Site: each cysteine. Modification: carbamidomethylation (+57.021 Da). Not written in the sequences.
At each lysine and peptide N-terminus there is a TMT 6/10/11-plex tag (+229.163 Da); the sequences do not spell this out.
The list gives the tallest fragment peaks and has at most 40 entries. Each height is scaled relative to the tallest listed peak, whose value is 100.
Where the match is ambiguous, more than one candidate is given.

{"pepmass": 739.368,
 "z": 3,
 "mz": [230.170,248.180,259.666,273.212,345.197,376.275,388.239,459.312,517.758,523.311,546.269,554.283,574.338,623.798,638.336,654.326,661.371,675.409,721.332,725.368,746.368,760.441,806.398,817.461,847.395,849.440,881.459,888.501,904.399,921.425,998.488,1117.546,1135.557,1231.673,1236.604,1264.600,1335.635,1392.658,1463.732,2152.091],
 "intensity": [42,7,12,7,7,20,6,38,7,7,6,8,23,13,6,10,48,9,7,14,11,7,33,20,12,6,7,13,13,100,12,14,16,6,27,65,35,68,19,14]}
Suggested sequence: DRW[Trp->Kynurenin]DDLTEAGVSDM[Oxidation]K, 85% or other, 15%
PTMs: oxidation to kynurenine on W3 and oxidation on M14 | Monoisotopic mass: 2215.0833 Da | Protein match: Podocalyxin (Podxl, Q9R0M4) | Position in protein: 375-389 | Protein's organism: Mus musculus | Precursor neutral mass: 2215.082 Da | Order not fixed by the main ion series: R2-D4
Ion assignments: 230.170 = tag ion | 345.197 = b1 | 376.275 = y1 | 459.312 = y2-CH4SO | 517.758 = b6++ | 523.311 = y2 | 574.338 = y3-CH4SO | 623.798 = b8-H2O++ | 638.336 = y3 | 661.371 = y4-CH4SO | 725.368 = y4 | 746.368 = b11++ | 760.441 = y5-CH4SO | 806.398 = b4 | 817.461 = y6-CH4SO | 847.395 = b13++ | 881.459 = y6 | 888.501 = y7-CH4SO | 904.399 = b5-NH3 | 921.425 = b5 | 1117.546 = b7-H2O | 1135.557 = b7 | 1231.673 = y10-CH4SO | 1236.604 = a8 | 1264.600 = b8 | 1335.635 = b9 | 1392.658 = b10

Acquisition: In terms of species, the sample is from Mus musculus. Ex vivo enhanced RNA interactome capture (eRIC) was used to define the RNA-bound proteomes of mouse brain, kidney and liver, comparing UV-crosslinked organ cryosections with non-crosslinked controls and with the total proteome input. Recorded for this sample: strain: C57BL/6J; genotype: wild type. Proteins were digested with trypsin. Analysis was carried out on Orbitrap Fusion Lumos.